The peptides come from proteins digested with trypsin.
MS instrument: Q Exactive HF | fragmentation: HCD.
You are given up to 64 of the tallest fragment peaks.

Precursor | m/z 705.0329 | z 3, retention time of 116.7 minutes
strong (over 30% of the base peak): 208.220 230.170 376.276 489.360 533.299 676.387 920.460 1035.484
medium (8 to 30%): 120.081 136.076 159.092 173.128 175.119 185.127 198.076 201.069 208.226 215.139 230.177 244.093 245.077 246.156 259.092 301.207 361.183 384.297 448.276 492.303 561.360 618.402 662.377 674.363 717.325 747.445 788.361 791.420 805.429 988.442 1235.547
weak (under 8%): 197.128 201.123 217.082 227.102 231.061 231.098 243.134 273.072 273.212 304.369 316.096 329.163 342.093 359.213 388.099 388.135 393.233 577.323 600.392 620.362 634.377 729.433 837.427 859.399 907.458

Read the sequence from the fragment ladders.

The 3+ precursor ion, m/z 705.0329, has neutral mass 2112.077 Da.

y ions: C-terminus first, starting mass water plus a proton (19.018):
y1 376.276: +357.258 = K(+229.16)
y2 489.360: +113.084 = L/I
y3 618.402: +129.042 = E
y4 747.445: +129.043 = E
Last y -> MH+ (whole peptide): 1365.64 = a stretch that the mass alone does not identify

From a start of one proton (1.007), the b ions read from the N-terminal end:
b1 301.207: +300.200 = A with the terminal +229.16
b2 448.276: +147.069 = F
b3 561.360: +113.084 = L/I
b4 676.387: +115.027 = D
b5 805.429: +129.042 = E
b6 920.460: +115.031 = D
b7 1035.484: +115.024 = D

Across the two ladders, b 1035.484 to the complement of y 747.445: 331.16 = a stretch that the mass alone does not identify

Together the steps give [TMT6plex]-AFLDEDD{331.16}EELK[TMT6plex], with each open stretch written as its mass. L is written for L/I.

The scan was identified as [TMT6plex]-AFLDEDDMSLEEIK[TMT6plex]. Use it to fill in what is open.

331.16 = MSL (calculated 331.157)
The peptide's calculated mass is 2112.070 Da.

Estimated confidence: near certain
Interpreted peaks: 376.276 = y1 | 489.360 = y2 | 618.402 = y3 | 747.445 = y4 | 301.207 = b1 | 448.276 = b2 | 561.360 = b3 | 676.387 = b4 | 805.429 = b5 | 920.460 = b6 | 1035.484 = b7 | 600.392 = y3-H2O | 729.433 = y4-H2O | 1235.547 = b9-H2O | 273.212 = a1 | 173.128 = int(SL-CO) | 201.123 = int(SL) | 215.139 = int(LE-CO) | 217.082 = int(DE-CO) | 231.061 = int(DD) | 231.098 = int(EE-CO) | 243.134 = int(LE) | 245.077 = int(DE) | 259.092 = int(EE) | 120.081 = imm. F | 230.170 = cleaved tag